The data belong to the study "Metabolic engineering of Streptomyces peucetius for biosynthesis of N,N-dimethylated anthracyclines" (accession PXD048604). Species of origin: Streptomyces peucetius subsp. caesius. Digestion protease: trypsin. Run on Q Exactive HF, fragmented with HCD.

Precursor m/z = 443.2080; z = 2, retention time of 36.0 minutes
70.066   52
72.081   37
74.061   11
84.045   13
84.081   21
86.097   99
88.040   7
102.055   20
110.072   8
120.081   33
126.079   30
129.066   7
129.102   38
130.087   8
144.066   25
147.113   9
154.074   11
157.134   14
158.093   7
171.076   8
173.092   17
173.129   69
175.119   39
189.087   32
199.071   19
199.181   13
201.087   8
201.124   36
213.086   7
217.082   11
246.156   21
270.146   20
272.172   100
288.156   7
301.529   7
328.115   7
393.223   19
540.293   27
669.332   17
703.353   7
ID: DTEFFAR
Assignment confidence: 99%
Lower-ranked matches: none
Modifications: none
Molecular formula: C40H56N10O13
Precursor mass error: -1.6 ppm
Source protein: Citramalate synthase (cimA, A0ABY6IC80)
Residues: 65-71
Assignments:
74.061	immonium T
84.045	immonium E-H2O
88.040	a(1)
102.055	immonium E
120.081	immonium F
158.093	y(1)-NH3
175.119	y(1)
189.087	a(2)
199.071	b(2)-H2O
217.082	b(2)
246.156	y(2)
328.115	b(3)-H2O
393.223	y(3)
540.293	y(4)
669.332	y(5)